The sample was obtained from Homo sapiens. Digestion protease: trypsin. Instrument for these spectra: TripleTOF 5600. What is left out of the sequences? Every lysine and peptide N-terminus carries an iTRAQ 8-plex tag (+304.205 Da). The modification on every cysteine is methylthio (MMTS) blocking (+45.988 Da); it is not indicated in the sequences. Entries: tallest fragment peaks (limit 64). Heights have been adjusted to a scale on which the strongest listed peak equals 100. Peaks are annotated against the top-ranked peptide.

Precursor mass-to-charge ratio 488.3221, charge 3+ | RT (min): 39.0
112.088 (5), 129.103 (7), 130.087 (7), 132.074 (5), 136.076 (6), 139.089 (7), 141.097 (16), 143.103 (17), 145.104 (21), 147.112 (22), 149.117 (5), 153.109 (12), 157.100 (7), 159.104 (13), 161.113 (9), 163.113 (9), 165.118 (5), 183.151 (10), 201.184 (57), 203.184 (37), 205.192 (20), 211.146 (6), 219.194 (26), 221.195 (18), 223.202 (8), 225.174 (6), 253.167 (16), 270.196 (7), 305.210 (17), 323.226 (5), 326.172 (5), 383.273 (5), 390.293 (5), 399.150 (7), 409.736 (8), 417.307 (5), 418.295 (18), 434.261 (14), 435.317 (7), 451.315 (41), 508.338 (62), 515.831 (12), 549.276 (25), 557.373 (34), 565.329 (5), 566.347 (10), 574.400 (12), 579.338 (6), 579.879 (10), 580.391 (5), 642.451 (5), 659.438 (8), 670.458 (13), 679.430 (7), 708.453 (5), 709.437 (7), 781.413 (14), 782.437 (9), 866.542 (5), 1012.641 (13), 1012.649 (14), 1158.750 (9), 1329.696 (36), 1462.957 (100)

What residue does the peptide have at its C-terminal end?
K (lysine).

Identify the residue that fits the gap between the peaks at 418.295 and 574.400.
Subtraction gives 156.105, which matches the residue mass of arginine (R) (156.101).

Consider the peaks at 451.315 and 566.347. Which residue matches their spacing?
The gap is 115.032, which matches aspartate (D), residue mass 115.027.

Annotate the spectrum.
m/z 451.315: y1 +K
m/z 566.347: y2 +D
m/z 679.430: y3 +L
m/z 418.295: b1 +L
m/z 574.400: b2 +R
m/z 1012.649: b6
m/z 557.373: b2-NH3
m/z 670.458: b3-NH3
m/z 1462.957: p
m/z 112.088: imm. R-NH3

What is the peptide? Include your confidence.
LRLPLDK
Reliability: confident

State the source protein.
Plectin (PLEC, Q15149), residues 1144 to 1150.